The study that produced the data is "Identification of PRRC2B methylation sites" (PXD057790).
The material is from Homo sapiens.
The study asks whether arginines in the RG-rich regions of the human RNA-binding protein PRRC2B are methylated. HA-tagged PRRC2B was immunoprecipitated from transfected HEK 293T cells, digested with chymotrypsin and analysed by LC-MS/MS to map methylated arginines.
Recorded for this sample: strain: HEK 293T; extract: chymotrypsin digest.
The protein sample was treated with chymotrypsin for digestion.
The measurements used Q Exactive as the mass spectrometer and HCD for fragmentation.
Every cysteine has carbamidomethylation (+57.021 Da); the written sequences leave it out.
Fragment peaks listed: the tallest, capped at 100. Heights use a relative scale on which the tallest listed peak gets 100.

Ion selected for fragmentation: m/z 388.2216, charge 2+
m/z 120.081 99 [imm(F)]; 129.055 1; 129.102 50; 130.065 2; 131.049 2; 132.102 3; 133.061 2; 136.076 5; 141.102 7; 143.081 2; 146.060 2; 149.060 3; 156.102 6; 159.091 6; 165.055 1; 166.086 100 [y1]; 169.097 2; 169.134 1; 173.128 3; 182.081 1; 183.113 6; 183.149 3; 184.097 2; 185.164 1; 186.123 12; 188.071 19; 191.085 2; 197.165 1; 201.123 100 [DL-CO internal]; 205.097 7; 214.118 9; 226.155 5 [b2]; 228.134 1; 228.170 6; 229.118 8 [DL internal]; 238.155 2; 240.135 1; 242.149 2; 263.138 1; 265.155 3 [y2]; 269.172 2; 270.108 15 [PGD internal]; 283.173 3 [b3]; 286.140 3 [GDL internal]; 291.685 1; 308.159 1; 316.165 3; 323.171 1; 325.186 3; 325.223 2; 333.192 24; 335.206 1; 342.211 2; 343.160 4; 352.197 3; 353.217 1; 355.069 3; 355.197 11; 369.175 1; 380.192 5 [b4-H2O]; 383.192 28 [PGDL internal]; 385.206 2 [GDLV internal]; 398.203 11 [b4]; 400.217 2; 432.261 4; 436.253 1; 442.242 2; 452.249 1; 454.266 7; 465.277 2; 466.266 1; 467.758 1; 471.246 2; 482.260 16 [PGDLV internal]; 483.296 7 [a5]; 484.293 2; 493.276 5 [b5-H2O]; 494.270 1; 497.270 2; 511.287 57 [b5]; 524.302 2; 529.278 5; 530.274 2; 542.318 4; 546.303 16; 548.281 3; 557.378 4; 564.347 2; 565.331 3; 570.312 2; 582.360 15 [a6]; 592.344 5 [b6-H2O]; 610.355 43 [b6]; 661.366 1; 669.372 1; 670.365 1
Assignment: KPGDLVF [confident]
Modified residues: none | Share of listed intensity explained: 63% | Backbone bonds with an ion: 5 of 6 | From protein: Hepatoma-derived growth factor-related protein 2 (HDGFL2, Q7Z4V5) | Position in protein: 6-12 | Taxon: Homo sapiens